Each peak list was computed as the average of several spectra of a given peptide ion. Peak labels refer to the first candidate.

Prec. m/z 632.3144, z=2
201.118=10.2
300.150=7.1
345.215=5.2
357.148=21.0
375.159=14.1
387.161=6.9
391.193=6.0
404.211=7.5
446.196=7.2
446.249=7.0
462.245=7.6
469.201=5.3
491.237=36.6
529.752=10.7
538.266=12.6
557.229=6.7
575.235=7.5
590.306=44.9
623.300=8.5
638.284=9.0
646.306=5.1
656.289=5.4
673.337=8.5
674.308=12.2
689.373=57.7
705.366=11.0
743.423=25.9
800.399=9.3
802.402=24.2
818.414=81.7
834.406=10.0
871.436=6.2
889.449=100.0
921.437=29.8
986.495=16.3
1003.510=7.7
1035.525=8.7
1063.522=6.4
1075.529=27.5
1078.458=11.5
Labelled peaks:
* 404.211 = y3 +EQK
* 491.237 = y4 +S
* 590.306 = y5 +V
* 689.373 = y6 +V
* 818.414 = y7 +E
* 889.449 = y8 +A
* 1075.529 = y9 +W
* 538.266 = y9²⁺
* 375.159 = b3 +STW
* 446.196 = b4 +A
* 575.235 = b5 +E
* 674.308 = b6 +V
* 800.399 = y7-H2O
* 871.436 = y8-H2O
* 529.752 = y9-NH3²⁺
* 357.148 = b3-H2O
* 557.229 = b5-H2O
* 656.289 = b6-H2O
* 646.306 = a6
* 623.300 = p-H2O²⁺
* 300.150 = int AEV
* 387.161 = int WAE
Leading candidate: STWAEVVSEQK - 99%
PTMs: none
Formula: C55H86N14O20
Matched intensity: 70%
Cleavages seen: 7 of 10

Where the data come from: The biological material was derived from Zea mays. MS2 fragmentation method: CID.